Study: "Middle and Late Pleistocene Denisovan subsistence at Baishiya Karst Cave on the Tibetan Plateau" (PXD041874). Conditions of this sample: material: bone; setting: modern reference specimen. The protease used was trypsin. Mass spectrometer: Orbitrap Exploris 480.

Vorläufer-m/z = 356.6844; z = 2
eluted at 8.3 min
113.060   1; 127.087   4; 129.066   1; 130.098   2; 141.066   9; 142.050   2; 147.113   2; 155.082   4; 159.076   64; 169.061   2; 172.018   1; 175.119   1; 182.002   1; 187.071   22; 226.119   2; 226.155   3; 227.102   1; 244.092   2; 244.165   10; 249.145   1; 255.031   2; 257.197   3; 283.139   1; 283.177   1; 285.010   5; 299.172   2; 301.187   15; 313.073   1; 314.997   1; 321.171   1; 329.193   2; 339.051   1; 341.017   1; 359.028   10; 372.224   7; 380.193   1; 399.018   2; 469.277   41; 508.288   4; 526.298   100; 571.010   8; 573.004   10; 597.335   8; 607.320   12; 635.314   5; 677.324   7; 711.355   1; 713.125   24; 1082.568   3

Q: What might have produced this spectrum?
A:
1. DAGPAGPK | confident

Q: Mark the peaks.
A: 127.087 internal-GP-CO | 129.066 internal-AG | 147.113 y1 | 155.082 internal-GP | 159.076 a2 | 169.061 b2-H2O | 187.071 b2 | 226.119 internal-AGP | 226.155 y2-H2O | 244.092 b3 | 244.165 y2 | 283.139 internal-GPAG | 283.177 y3-H2O | 299.172 y7^2+ | 301.187 y3 | 372.224 y4 | 469.277 y5 | 526.298 y6 | 597.335 y7

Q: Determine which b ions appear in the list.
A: b2 and b3.

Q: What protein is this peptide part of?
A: Collagen type I alpha 1 chain (COL1A1, A0A8C6ABQ5, Marmota marmota), residues 269 to 276; number of other genes with the same peptide: 2.

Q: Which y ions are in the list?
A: y1, y2, y3, y4, y5, y6 and y7.